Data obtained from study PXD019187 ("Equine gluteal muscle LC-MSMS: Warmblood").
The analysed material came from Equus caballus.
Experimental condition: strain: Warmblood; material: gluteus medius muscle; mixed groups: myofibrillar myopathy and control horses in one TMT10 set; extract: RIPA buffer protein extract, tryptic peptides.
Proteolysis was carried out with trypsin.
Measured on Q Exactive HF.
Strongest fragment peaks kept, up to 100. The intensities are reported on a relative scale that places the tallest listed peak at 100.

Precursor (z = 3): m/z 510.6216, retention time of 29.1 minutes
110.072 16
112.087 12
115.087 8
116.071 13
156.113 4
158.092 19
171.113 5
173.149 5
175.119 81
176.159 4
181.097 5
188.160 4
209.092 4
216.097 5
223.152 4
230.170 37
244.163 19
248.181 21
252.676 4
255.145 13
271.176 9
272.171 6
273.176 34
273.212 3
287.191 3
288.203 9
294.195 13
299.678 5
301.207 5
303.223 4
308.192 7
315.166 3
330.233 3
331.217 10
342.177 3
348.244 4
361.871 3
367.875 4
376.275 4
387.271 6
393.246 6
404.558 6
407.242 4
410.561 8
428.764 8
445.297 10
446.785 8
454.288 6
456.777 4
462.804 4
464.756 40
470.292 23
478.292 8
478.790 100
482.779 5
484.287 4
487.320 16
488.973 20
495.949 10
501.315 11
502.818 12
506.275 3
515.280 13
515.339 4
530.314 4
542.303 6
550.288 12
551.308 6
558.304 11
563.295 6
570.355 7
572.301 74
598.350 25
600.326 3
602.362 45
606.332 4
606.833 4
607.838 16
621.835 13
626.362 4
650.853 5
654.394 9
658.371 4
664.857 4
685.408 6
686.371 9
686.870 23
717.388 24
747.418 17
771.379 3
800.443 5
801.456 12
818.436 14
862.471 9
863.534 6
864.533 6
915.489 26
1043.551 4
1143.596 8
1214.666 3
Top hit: (+229.16)-TRQPTDTNVIR [99%]
PTMs: a TMT 6/10/11-plex tag on the N-terminus
Chemical formula: C61[13C]4H113N20[15N]O21
Theoretical neutral mass: 1528.8524 Da
Precursor error: -6.2 ppm
Share of listed intensity explained: 49%
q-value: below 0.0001
Protein match: Tetratricopeptide repeat protein 9A (TTC9, A0A3Q2IFC5)
Order not shown by the fragments: none
Identified fragments:
m/z 175.12: y1
m/z 288.20: y2
m/z 387.27: y3
m/z 501.32: y4
m/z 602.36: y5
m/z 717.39: y6
m/z 818.44: y7
m/z 915.49: y8
m/z 1043.55: y9
m/z 600.33: y10^2
m/z 331.22: b1
m/z 487.32: b2
m/z 244.16: b2^2
m/z 308.19: b3^2
m/z 407.24: b5^2
m/z 464.76: b6^2
m/z 515.28: b7^2
m/z 1143.60: b8
m/z 572.30: b8^2
m/z 621.84: b9^2
m/z 158.09: y1-NH3
m/z 271.18: y2-NH3
m/z 484.29: y4-NH3
m/z 470.29: b2-NH3
m/z 598.35: b3-NH3
m/z 299.68: b3-NH3^2
m/z 506.28: b7-H2O^2
m/z 563.30: b8-H2O^2
m/z 303.22: a1
m/z 216.10: internal TN
m/z 315.17: internal TNV
m/z 112.09: immonium R-NH3
m/z 230.17: tag ion